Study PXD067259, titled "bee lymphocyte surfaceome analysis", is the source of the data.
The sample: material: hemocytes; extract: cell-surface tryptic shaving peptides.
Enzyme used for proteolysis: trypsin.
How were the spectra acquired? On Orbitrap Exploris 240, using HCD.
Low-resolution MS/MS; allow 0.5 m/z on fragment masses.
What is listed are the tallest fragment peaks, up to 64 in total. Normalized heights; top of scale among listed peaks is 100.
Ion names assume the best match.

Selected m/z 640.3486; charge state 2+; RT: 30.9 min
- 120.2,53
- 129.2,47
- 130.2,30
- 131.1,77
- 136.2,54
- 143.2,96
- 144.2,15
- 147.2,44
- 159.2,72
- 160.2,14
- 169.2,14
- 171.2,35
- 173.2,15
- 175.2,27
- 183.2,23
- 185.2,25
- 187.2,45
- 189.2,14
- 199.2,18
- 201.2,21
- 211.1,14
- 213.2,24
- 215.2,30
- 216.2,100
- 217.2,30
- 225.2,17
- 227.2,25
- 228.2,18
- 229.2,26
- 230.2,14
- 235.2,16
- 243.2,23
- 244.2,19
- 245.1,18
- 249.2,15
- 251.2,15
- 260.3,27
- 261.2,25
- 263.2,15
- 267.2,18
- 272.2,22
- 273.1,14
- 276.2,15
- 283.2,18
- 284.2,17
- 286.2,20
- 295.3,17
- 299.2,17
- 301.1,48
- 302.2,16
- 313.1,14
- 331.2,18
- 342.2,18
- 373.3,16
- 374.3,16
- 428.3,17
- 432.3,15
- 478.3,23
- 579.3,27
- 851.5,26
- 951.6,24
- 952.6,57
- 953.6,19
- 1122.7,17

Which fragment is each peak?
ion	m/z
y1	147.2
y2	260.3
y3	373.3
y8	951.6
b2	159.2
b3	216.2
y1-H2O	129.2
a2	131.1
immonium F	120.2

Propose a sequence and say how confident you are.
SAGITSDQFILK
Assignment confidence: 99%

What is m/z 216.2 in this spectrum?
Peak at m/z 216.2, assigned b3: the first 3 residues (SAG), charge 1+.

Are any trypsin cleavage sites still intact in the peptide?
None present.